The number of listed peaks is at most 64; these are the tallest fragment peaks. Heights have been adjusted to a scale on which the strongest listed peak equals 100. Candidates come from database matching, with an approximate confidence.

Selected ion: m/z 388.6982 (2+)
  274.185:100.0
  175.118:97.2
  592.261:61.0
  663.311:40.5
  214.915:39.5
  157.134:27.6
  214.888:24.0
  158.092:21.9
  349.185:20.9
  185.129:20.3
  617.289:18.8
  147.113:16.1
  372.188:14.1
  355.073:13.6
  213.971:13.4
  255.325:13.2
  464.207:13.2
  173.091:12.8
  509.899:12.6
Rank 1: LAGADSSR
Probability correct: 0.99
Mods: none; Formula: C30H53N11O13; Calculated mass: 775.3824 Da; Precursor mass error: -0.8 ppm; Matched intensity: 52%; Bond coverage: 5 of 7; Neutral mass: 775.382 Da; Stretches of unproven order: G3-A4
Peak identities: 175.12: y1+, 349.19: y3+, 464.21: y4+, 592.26: y6+, 663.31: y7+, 185.13: b2+, 158.09: y1-NH3+, 157.13: a2+

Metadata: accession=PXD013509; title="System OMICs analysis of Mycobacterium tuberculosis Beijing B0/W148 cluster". Sample from Mycobacterium tuberculosis. Sample conditions: material: cells; medium: Middlebrook 7H9 with OADC; extract: whole-cell lysate, in-gel trypsin digest. Digestion protease: trypsin. Which instrument? Q Exactive.